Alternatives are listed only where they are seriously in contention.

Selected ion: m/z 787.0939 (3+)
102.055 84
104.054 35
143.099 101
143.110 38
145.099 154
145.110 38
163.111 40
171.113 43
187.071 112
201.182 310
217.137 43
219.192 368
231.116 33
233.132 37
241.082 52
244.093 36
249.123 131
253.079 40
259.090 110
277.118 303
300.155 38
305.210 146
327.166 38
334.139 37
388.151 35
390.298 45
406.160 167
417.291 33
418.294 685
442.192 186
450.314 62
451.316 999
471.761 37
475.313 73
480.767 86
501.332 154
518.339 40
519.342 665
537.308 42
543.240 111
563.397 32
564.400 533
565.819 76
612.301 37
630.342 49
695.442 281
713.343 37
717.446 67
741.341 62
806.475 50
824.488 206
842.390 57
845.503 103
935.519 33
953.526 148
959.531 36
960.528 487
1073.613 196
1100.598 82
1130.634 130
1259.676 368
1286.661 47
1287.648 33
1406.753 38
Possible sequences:
* [iTRAQ8plex]-ITPTQDLGEFEEMIK[iTRAQ8plex] (confidence 99%)
Modifications: an iTRAQ 8-plex tag on the N-terminus and an iTRAQ 8-plex tag on K15 | Precursor error: -0.1 ppm | Share of listed intensity explained: 77% | Backbone bonds with an ion: 13 of 14 | Neutral mass: 2358.260 Da
Fragment assignments: y1 at 451.32, b1 at 418.29, b2 at 519.34, y2 at 564.40, b6 at 960.53, b9 at 1259.68, internal EF at 277.12, y3 at 695.44, y4 at 824.49, b7 at 1073.61, internal PTQD at 442.19, internal EFE at 406.16, b2-H2O at 501.33, y5 at 953.53, tag ion at 305.21, internal EF-CO at 249.12, b8 at 1130.63, internal GE at 187.07, internal EE at 259.09, b5 at 845.50, immonium E at 102.06, y6 at 1100.60, b4 at 717.45, internal EE-H2O at 241.08, y4-H2O at 806.48, y8 at 1286.66, a1 at 390.30, internal LG at 171.11, internal TPT at 300.16, internal PTQ at 327.17, b10 at 1406.75, internal GEF at 334.14, internal PTQDLG at 612.30, internal QD at 244.09, immonium M at 104.05, internal EFE-H2O at 388.15, y5-H2O at 935.52

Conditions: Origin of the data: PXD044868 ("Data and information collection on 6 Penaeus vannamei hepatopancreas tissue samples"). The sample was sourced from Penaeus vannamei. Digestion was done with trypsin. Spectra from Q Exactive HF.